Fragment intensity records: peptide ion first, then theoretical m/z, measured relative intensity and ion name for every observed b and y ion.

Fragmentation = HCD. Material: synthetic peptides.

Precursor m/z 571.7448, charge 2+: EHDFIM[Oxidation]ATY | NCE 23
182.081	100	y1
267.109	7	b2
283.129	41	y2
354.166	7	y3
382.136	3	b3
395.165	23	b6^2
430.684	21	b7^2
501.201	6	y4
529.204	6	b4
614.285	3	y5
642.288	18	b5
789.324	36	b6
860.361	54	b7

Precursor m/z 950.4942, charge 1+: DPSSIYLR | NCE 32
175.119	5	y1
387.151	1	b4
500.235	1	b5
663.298	2	b6
738.414	1	y6
835.467	100	y7

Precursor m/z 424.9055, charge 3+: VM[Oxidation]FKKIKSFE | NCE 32
148.060	100	y1
247.111	27	b2
295.129	34	y2
376.221	5	y6^2
382.161	7	y3
382.230	7	b6^2
394.180	6	b3
440.269	35	y7^2
446.278	9	b7^2
489.794	4	b8^2
510.256	55	y4
513.803	55	y8^2
563.328	5	b9^2
587.320	87	y9^2
623.340	40	y5
650.369	9	b5
751.435	55	y6
763.453	6	b6
879.530	36	y7
1026.598	6	y8

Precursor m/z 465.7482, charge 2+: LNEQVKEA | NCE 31
219.098	11	y2
228.134	70	b2
347.193	100	y3
357.177	49	b3
446.261	43	y4
574.320	21	y5
703.362	44	y6
817.405	80	y7

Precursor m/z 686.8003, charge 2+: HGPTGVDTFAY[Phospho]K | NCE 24
147.113	31	y1
195.088	100	b2
390.142	28	y2
393.188	6	b4
461.180	20	y3
492.233	4	b10^2
549.278	7	b6
589.760	19	y10^2
608.248	8	y4
618.271	79	y11^2
664.305	43	b7
709.296	52	y5
824.323	20	y6
912.421	14	b9
980.412	22	y8
983.458	39	b10
1178.513	91	y10
1226.488	23	b11
1235.534	68	y11

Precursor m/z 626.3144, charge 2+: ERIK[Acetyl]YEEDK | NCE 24
147.113	51	y1
262.140	99	y2
286.151	5	b2
391.182	26	y3
431.227	2	b6^2
520.225	11	y4
553.262	3	b8^2
561.793	68	y8^2
569.341	21	b4
683.288	15	y5
732.404	18	b5
853.394	5	y6
861.446	44	b6
966.478	7	y7
990.489	100	b7
1105.516	84	b8
1122.579	2	y8